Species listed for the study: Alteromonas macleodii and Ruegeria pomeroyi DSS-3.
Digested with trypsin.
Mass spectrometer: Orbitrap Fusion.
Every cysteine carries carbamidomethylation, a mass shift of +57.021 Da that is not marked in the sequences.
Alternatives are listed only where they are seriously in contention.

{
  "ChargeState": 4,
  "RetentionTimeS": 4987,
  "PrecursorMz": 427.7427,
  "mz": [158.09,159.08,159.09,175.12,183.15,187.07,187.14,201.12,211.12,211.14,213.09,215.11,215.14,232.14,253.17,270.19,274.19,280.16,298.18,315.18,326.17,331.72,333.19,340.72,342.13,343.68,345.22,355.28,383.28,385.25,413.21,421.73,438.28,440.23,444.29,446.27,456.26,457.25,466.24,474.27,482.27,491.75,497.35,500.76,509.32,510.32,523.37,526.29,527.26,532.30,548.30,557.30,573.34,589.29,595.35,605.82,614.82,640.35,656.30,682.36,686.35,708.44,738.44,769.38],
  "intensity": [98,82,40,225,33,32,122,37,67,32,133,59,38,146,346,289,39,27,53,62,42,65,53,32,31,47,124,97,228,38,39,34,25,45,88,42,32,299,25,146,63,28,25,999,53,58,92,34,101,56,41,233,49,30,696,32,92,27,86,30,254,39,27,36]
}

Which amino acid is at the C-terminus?
Arginine (R).

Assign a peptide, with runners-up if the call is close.
IRIPDLSARPDEIGR
Chance of being right: 0.99

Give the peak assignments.
y9^2 = 500.76, b5 = 595.35, b2-NH3 = 253.17, y8^2 = 457.25, b2 = 270.19, y6 = 686.35, y10^2 = 557.30, b3 = 383.28, y1 = 175.12, y4 = 474.27, y2 = 232.14, internal-PD = 213.09, y3 = 345.22, y1-NH3 = 158.09, a3 = 355.28, y11^2 = 614.82, internal-SA = 159.08, internal-RIPD = 482.27, internal-SAR = 315.18, y2-NH3 = 215.11, y14^3 = 532.30, b5^2 = 298.18, y6^2 = 343.68, internal-ARPD = 440.23, internal-IPD = 326.17, y10-H2O^2 = 548.30, y7-NH3^2 = 413.21, b6 = 708.44, internal-LS = 201.12, y7^2 = 421.73, internal-IP-CO = 183.15, y4-H2O = 456.26, internal-IP = 211.14, y11-H2O^2 = 605.82, internal-PDE = 342.13, y5 = 589.29, b12^2 = 682.36, y9-H2O^2 = 491.75